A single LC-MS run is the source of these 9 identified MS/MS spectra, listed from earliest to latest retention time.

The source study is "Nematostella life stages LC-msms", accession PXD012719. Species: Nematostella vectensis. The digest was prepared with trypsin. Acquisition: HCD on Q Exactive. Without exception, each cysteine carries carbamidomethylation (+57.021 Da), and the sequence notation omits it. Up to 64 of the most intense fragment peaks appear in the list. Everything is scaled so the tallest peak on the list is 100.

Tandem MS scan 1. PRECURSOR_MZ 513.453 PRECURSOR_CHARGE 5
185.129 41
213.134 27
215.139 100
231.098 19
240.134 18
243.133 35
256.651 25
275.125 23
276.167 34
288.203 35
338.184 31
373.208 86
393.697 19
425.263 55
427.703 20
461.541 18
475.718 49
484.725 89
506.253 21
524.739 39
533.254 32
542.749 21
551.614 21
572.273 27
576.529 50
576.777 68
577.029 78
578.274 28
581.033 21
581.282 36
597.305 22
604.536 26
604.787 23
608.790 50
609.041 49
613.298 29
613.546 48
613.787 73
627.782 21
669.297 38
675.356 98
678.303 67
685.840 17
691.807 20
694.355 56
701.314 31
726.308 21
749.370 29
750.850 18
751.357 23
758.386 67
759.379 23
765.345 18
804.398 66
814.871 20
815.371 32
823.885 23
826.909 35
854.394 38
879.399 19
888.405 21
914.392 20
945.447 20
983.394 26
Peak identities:
213.134 → y3 2+
215.139 → a2
243.133 → b2
256.651 → y4 2+
288.203 → y2
338.184 → y5 2+
393.697 → y6-H2O 2+
425.263 → y3
524.739 → b8 2+
551.614 → y13 3+
597.305 → y14 3+
675.356 → y5
758.386 → y12 2+
804.398 → y6
Ranking:
1. LEQEHHHHPRPDFVEYSHLR, probable
Chemical formula: C114H163N37O32
Monoisotopic mass: 2562.2265 Da
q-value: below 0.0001
Observed mass: 2562.229 Da

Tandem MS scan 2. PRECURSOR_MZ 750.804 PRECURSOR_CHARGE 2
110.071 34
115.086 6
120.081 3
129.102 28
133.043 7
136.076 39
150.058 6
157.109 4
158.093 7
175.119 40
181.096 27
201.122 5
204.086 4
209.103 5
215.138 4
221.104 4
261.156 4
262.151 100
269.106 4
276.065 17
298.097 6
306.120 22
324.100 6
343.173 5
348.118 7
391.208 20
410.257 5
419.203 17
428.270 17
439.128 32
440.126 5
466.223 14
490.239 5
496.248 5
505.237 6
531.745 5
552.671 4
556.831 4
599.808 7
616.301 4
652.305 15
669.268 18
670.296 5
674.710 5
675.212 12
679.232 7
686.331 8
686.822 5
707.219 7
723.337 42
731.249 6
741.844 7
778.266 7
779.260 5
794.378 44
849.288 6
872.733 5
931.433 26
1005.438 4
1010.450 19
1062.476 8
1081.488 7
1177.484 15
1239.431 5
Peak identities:
110.071 → imm H
120.081 → imm F
133.043 → imm C(cam)
136.076 → imm Y
157.109 → y1-H2O
158.093 → y1-NH3
175.119 → y1
209.103 → HA internal
262.151 → y2
269.106 → MH internal
276.065 → CD internal
324.100 → b2
439.128 → b3
466.223 → y8 2+
505.237 → y4
531.745 → y9 2+
652.305 → y5
669.268 → y11 2+
679.232 → a5
707.219 → b5
723.337 → y6
778.266 → b6
794.378 → y7
849.288 → b7
931.433 → y8
1062.476 → y9
1177.484 → y10
Ranking:
1. YCDMHAAFQDSR, confident
Chemical formula: C62H89N19O21S2
Monoisotopic mass: 1499.5922 Da
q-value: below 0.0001
Observed mass: 1499.593 Da

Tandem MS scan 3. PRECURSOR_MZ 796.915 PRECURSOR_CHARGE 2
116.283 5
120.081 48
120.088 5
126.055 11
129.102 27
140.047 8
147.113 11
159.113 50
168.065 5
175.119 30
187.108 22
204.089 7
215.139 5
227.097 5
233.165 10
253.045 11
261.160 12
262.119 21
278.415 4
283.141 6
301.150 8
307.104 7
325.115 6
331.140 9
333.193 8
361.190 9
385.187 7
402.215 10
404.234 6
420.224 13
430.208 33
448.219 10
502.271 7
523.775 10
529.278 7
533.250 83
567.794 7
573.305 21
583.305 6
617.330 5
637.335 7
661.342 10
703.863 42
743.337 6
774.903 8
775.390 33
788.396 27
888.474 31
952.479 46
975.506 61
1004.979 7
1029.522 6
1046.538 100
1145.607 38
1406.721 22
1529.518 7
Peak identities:
120.081 → imm F
159.113 → a2
175.119 → y1
187.108 → b2
262.119 → GGF internal
283.141 → b4-H2O
301.150 → b4
361.190 → VGGF internal
420.224 → a5
430.208 → b5-H2O
448.219 → b5
523.775 → y9 2+
529.278 → b6-H2O
533.250 → y4
573.305 → y10 2+
661.342 → y5
703.863 → y13 2+
775.390 → y6
788.396 → precursor-NH3 2+
888.474 → y7
975.506 → y8
1029.522 → y9-NH3
1046.538 → y9
1145.607 → y10
1406.721 → y13
Ranking:
1. SVGGFVASLNKPCTR, confident
Chemical formula: C68H113N21O21S
Monoisotopic mass: 1591.8141 Da
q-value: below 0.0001
Observed mass: 1591.815 Da

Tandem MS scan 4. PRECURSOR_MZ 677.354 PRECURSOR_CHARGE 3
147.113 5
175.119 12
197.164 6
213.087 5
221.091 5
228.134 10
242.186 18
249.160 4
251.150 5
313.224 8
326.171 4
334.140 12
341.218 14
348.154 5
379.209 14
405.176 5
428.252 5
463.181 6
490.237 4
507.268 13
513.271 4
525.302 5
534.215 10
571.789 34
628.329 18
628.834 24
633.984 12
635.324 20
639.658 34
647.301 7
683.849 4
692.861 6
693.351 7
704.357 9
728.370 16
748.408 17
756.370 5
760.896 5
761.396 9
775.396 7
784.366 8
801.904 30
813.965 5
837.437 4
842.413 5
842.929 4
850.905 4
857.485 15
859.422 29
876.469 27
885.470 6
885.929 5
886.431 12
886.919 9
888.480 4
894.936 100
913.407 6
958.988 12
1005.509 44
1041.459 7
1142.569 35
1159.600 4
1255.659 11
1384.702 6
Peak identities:
175.119 → y1
242.186 → b2
251.150 → LH internal
313.224 → b3
334.140 → ADF internal
348.154 → FAE internal
379.209 → y3
405.176 → ADFA internal
428.252 → b4
463.181 → DFAE internal
490.237 → y4-NH3
507.268 → y4
513.271 → b9 2+
571.789 → y9 2+
628.329 → y10 2+
628.834 → y10 2+ isotope
635.324 → y5
639.658 → y16 3+
683.849 → y11-H2O 2+
692.861 → y11 2+
728.370 → y12 2+
748.408 → y6
775.396 → b7
801.904 → y13 2+
850.905 → y14-NH3 2+
859.422 → y14 2+
876.469 → y7
885.929 → y15-H2O 2+
886.431 → y15-NH3 2+
888.480 → b8
894.936 → y15 2+
958.988 → y16 2+
1005.509 → y8
1142.569 → y9
1255.659 → y10
1384.702 → y11
Ranking:
1. IKADFAELHEQLQQGFR, confident
Chemical formula: C91H140N26O27
Monoisotopic mass: 2029.0381 Da
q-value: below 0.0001
Observed mass: 2029.040 Da

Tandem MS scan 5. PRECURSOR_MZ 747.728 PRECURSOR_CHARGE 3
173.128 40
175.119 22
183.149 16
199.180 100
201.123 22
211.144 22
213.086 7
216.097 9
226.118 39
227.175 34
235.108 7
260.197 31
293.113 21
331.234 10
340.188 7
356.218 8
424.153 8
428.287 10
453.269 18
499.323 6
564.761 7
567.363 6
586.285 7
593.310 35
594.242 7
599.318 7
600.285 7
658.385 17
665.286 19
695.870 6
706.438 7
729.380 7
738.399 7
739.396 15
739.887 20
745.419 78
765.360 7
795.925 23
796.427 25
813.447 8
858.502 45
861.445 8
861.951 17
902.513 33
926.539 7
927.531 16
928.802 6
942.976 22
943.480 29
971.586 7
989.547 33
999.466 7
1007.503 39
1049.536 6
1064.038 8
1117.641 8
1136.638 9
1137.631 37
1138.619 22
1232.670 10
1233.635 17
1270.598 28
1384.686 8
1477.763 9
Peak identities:
173.128 → a2
201.123 → b2
260.197 → y2
331.234 → y3
564.761 → b9 2+
600.285 → b10 2+
658.385 → y6
739.887 → b13-H2O 2+
745.419 → y7
858.502 → y8
971.586 → y9
1270.598 → b11
Ranking:
1. SISQYKEEYAALISQAQAIK, probable
Chemical formula: C100H161N25O33
Monoisotopic mass: 2240.1689 Da
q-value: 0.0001
Observed mass: 2240.162 Da
Probably co-isolated: IIEYMISSADKSPLVSMTVR, 3+, precursor 747.39. Ions: y1 175.119, b2 227.175, b3 356.218, y5 593.310, y8 902.513, y9 989.547, y10 1117.641, y11 1232.670, y14 1477.763

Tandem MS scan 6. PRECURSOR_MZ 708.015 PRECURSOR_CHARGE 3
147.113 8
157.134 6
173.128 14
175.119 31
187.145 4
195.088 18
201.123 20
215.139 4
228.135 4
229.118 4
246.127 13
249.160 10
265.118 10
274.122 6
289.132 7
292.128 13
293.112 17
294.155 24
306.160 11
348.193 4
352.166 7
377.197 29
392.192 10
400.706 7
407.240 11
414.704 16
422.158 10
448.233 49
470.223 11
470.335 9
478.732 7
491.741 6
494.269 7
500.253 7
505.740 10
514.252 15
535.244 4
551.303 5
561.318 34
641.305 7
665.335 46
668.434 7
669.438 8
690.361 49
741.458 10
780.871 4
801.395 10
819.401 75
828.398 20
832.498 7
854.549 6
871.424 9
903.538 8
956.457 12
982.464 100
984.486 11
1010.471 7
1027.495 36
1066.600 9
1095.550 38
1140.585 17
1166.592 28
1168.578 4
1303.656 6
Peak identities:
173.128 → LS-CO internal
175.119 → y1
195.088 → b2
201.123 → LS internal
265.118 → YE-CO internal
274.122 → AAM internal
289.132 → y2-NH3
292.128 → YQ internal
293.112 → YE internal
294.155 → b3
306.160 → y2
348.193 → ALY internal
377.197 → y3
407.240 → b4
414.704 → b8 2+
422.158 → YEE internal
448.233 → y4
470.223 → b9-NH3 2+
478.732 → b9 2+
491.741 → y8 2+
494.269 → b5
505.740 → b10-NH3 2+
514.252 → b10 2+
561.318 → y5
665.335 → b7
690.361 → y6
801.395 → y7-H2O
819.401 → y7
828.398 → b8
956.457 → b9
982.464 → y8
1010.471 → b10-NH3
1027.495 → b10
1095.550 → y9
1140.585 → b11
1166.592 → y10
1303.656 → b12
Ranking:
1. GHVLSGNYQALYEEIAAMR, confident
Chemical formula: C93H144N26O29S
Monoisotopic mass: 2121.0313 Da
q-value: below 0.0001
Observed mass: 2121.023 Da

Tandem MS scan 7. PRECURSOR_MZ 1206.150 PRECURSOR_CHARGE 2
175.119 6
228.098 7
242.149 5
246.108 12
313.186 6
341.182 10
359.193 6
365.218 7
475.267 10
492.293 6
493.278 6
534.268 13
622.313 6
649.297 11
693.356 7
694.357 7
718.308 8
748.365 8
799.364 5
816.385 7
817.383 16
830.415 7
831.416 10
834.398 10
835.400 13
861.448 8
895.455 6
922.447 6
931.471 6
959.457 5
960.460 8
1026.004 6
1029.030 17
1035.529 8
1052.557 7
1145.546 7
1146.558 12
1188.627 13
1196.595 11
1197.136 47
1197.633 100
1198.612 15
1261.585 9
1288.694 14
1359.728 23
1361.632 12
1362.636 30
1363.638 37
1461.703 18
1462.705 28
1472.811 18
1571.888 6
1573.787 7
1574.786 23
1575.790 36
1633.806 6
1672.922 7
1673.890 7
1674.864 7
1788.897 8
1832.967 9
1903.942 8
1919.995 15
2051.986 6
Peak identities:
175.119 → y1
242.149 → b2
475.267 → b4-NH3
492.293 → b4
534.268 → y4
649.297 → y5
748.365 → y6
861.448 → y7
922.447 → b8-NH3
1029.030 → y18 2+
1035.529 → b9-NH3
1052.557 → b9
1197.136 → precursor-H2O 2+
1197.633 → precursor-NH3 2+
1288.694 → y11
1359.728 → y12
1472.811 → y13
1571.888 → y14
1672.922 → y15
1832.967 → y16
1919.995 → y17
Ranking:
1. QLLHSCTVIASNLLLVDEVMR, probable
Chemical formula: C104H179N29O32S2
Monoisotopic mass: 2410.2712 Da
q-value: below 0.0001
Observed mass: 2410.285 Da

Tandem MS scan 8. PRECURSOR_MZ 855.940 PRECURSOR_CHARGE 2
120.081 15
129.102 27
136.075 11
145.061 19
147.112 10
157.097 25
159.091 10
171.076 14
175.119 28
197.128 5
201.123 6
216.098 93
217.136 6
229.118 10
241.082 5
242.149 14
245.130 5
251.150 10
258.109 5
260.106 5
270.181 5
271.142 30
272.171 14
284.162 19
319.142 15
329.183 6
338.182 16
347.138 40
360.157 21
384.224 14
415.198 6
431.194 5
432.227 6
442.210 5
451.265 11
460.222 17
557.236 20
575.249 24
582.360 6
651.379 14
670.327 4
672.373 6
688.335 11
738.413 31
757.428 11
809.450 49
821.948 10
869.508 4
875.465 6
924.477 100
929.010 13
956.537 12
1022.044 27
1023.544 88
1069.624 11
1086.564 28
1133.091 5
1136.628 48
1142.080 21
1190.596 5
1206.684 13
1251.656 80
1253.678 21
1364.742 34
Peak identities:
136.075 → imm Y
145.061 → b2
175.119 → y1
201.123 → SL internal
216.098 → b3
217.136 → ML-CO internal
229.118 → LD internal
245.130 → ML internal
260.106 → GAM internal
319.142 → a4
338.182 → y2
347.138 → b4
360.157 → MLD internal
431.194 → AMLD internal
432.227 → a5
442.210 → b5-H2O
451.265 → y3
460.222 → b5
557.236 → b6-H2O
575.249 → b6
651.379 → y5
670.327 → b7-H2O
688.335 → b7
738.413 → y6
809.450 → y7
924.477 → y8
1023.544 → y9
1136.628 → y10
1251.656 → y11
1364.742 → y12
Ranking:
1. SGAMLDLVDASSLLYR, confident
Chemical formula: C74H123N19O25S
Monoisotopic mass: 1709.8658 Da
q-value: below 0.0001
Observed mass: 1709.865 Da

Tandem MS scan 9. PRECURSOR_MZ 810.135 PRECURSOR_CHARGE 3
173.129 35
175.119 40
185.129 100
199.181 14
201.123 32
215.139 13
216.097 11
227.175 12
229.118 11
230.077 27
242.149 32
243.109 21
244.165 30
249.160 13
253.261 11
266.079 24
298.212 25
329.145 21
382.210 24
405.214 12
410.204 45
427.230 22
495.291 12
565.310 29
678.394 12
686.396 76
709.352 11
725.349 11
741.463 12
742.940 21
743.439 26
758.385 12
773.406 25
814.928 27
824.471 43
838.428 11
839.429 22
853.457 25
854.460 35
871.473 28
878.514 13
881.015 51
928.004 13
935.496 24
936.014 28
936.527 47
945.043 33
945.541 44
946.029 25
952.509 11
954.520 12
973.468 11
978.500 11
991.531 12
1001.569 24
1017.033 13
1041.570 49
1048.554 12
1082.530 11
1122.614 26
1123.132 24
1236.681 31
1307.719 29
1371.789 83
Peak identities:
185.129 → b2
243.109 → AGN internal
244.165 → y2
405.214 → QLY internal
410.204 → b5-NH3
427.230 → b5
686.396 → y12 2+
742.940 → y13 2+
743.439 → y13 2+ isotope
773.406 → y7
824.471 → y14 2+
881.015 → y15 2+
936.527 → y16-NH3 2+
945.043 → y16 2+
945.541 → y16 2+ isotope
1371.789 → y12
Ranking:
1. IAAGNLQLYLPFLLKEIEASPK, probable
Chemical formula: C115H186N26O31
Monoisotopic mass: 2427.3777 Da
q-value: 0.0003
Observed mass: 2427.383 Da